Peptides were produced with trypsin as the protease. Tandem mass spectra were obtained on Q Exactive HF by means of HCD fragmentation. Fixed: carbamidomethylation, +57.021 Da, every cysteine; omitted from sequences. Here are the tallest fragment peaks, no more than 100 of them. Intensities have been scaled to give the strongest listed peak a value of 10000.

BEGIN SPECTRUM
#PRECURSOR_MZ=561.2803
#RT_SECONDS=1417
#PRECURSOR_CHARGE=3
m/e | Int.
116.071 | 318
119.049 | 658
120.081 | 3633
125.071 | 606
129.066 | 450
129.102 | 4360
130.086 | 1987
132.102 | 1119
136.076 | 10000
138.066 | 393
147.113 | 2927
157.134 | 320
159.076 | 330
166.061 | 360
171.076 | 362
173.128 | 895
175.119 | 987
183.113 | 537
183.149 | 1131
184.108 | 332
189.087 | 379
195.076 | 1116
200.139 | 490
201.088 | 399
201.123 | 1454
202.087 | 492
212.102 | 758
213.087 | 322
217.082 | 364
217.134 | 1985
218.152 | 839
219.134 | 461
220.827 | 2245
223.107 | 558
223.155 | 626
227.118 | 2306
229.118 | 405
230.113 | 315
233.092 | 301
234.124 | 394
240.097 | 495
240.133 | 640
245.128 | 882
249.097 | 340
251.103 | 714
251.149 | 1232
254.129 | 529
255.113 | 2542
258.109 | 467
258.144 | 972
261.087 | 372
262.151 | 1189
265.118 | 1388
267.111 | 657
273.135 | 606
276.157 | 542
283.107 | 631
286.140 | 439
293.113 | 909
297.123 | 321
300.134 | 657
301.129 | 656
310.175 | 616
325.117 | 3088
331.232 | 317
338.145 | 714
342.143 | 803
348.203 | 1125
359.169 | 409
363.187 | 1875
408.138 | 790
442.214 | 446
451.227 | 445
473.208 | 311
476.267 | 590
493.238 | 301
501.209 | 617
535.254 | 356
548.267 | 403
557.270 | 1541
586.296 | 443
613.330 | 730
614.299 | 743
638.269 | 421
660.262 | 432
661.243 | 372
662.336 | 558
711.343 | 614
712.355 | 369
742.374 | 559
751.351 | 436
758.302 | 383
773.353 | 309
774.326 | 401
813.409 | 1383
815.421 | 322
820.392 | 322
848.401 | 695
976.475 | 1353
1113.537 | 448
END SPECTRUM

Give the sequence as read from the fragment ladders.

Precursor m/z 561.2803, charge 3+, neutral mass 1680.819 Da.

Reading the y ions from the C-terminus, with water plus a proton (19.018) as the start:
y1 147.113: +128.095 = K
y2 276.157: +129.044 = E
y3 363.187: +87.030 = S
y4 476.267: +113.080 = L/I
y5 613.330: +137.063 = H
y6 742.374: +129.044 = E
y7 813.409: +71.035 = A
y8 976.475: +163.066 = Y
y9 1113.537: +137.062 = H
MH+ - last y ion: 568.29 = residues left unassigned

The b-ion series, read from the N-terminus, with a start of 1.007 (one proton):
b2 212.102: +211.095 = a gap, perhaps N + P
b3 359.169: +147.067 = F

The complement of y 1113.537 lies 210.13 from b 359.169: a gap, perhaps L/I + P

So far the sequence reads <gap 211.095>F<gap 210.13>HYAEHLSEK, with masses in place of the unread parts. L is written for L/I.

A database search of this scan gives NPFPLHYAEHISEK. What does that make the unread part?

The gap of 211.095 is NP, calculated 211.096.
The gap of 210.13 is PL, calculated 210.137.
Peptide mass: 1680.826 Da (calculated).

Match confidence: near certain
Matched peaks:
mz,ion
136.08,Y immonium
129.10,y1-H2O+
120.08,F immonium
147.11,y1+
130.09,y1-NH3+
363.19,y3+
557.27,y9++
813.41,y7+
976.48,y8+
348.20,PLH internal
195.08,b2-NH3+
258.14,y2-H2O+
342.14,b3-NH3+
212.10,b2+
613.33,y5+
338.15,AEH internal
501.21,HYAE internal
711.34,PLHYAE internal
476.27,y4+
742.37,y6+
662.34,y11++
276.16,y2+
1113.54,y9+
451.23,AEHI internal
359.17,b3+
548.27,y9-H2O++
535.25,b9++
184.11,a2+